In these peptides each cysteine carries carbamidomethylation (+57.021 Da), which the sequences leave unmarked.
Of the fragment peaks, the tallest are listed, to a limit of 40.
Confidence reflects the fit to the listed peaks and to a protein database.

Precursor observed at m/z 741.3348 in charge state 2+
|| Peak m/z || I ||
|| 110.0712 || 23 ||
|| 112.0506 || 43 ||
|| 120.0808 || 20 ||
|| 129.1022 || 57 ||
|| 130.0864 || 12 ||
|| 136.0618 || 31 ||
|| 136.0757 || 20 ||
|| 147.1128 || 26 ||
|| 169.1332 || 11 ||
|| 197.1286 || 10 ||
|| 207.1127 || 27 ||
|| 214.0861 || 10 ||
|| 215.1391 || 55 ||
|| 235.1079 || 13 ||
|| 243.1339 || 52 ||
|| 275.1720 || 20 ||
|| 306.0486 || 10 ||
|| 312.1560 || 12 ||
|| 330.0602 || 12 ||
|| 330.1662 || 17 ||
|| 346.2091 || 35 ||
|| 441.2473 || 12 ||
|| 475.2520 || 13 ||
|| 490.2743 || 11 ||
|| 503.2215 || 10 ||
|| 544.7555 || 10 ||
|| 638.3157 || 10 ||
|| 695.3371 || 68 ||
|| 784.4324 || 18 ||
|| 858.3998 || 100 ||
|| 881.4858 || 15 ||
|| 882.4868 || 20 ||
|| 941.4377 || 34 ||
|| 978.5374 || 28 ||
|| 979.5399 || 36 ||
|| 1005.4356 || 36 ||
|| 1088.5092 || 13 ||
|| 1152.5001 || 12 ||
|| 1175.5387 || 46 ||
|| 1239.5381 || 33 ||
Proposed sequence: LESFM[+15.9949]YGYEAGAK
ID confidence: very strong
Calculated mass: 1480.6544 Da | Error: +0.4 ppm | Bonds covered: 10 of 12
Peak assignments:
858.40: y8
695.34: y7
129.10: y1-H2O
215.14: a2
243.13: b2
1175.54: y11-CH4SO
1005.44: y9
346.21: y4
941.44: y9-CH4SO
1239.54: y11
207.11: int(SF-CO)
147.11: y1
275.17: y3
120.08: imm F
136.08: imm Y
330.17: b3
1088.51: y10-CH4SO
235.11: int(SF)
475.25: y5
312.16: b3-H2O
1152.50: y10
130.09: y1-NH3
638.32: y6
503.22: y9++

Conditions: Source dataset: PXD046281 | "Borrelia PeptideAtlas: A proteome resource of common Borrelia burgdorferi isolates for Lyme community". The sample is from Borreliella burgdorferi. Sample conditions: run type: fraction series; strain: B31-5A4; extract: total proteome, high pH reversed-phase fractionation; fraction: fraction 1.